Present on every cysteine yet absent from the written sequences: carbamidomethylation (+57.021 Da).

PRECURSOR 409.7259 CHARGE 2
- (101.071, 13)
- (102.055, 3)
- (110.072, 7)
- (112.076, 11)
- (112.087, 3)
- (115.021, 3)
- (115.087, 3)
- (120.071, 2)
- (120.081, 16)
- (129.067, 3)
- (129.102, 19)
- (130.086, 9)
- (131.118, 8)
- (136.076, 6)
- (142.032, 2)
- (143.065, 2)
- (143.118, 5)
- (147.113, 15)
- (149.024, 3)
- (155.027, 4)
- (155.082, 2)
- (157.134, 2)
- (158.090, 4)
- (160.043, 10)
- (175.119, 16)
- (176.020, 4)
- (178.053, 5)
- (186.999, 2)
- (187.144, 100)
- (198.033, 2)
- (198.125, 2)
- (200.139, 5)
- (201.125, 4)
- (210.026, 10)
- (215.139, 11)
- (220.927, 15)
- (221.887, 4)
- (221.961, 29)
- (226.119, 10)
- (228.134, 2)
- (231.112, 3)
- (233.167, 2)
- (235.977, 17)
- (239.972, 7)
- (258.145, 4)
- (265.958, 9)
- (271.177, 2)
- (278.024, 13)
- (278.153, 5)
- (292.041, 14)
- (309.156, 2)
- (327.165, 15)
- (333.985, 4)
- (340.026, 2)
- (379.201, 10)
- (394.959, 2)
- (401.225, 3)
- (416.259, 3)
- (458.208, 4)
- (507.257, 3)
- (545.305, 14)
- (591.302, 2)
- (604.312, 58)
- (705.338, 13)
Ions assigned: y1 +K (147.11); y2 +M (278.15); y3 +T (379.20); y4 +Q (507.26); y5 +P (604.31); b2 +TL (215.14); y1-H2O (129.10); y1-NH3 (130.09); a2 (187.14); internal PQT-H2O (309.16); internal PQT (327.17); internal PQTM (458.21); imm Q (101.07)
Sequence: TLPQTMK, secure
Calculated monoisotopic mass: 817.4368 Da
Explained intensity: 45%
Residues whose order the peaks leave open: T1-L2

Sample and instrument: Enzyme: trypsin. Run on Orbitrap Fusion. Charge deconvolution was applied to those fragments whose charge was readable.